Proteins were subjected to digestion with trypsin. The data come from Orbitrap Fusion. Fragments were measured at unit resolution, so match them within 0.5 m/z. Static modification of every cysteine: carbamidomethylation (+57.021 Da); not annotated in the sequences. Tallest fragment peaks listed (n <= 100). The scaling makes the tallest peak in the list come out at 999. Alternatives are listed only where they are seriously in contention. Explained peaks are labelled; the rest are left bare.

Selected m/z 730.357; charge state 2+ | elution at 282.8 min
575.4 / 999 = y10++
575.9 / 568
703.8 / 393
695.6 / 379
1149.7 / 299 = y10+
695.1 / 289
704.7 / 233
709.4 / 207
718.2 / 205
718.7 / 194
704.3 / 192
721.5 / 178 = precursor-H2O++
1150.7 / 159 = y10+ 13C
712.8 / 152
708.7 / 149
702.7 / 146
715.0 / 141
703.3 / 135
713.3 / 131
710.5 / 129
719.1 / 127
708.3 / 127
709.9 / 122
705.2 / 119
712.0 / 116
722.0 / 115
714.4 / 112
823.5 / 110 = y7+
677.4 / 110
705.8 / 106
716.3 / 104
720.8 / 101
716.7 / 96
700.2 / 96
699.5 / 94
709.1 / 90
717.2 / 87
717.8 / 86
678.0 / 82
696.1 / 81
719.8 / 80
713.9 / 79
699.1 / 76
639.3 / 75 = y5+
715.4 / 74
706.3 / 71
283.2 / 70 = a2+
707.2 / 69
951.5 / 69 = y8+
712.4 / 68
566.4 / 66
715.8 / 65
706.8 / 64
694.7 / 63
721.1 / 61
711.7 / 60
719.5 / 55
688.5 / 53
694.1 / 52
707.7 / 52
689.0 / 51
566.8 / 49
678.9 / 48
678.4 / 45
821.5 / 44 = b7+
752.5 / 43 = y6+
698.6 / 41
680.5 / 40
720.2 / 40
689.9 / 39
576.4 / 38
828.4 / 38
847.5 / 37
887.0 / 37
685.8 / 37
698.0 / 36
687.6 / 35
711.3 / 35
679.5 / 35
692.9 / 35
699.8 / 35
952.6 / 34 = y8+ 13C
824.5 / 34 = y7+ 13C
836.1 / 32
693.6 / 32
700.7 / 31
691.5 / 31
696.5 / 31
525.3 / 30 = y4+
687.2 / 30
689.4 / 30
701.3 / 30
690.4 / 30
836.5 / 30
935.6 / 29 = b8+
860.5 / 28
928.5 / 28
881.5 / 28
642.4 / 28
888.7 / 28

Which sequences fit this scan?
YFPTQALNFACK [probable]

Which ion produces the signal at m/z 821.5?
The ion b7+ gives the peak at m/z 821.5; it corresponds to the first 7 residues (YFPTQAL), charge 1+.

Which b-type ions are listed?
b7 and b8.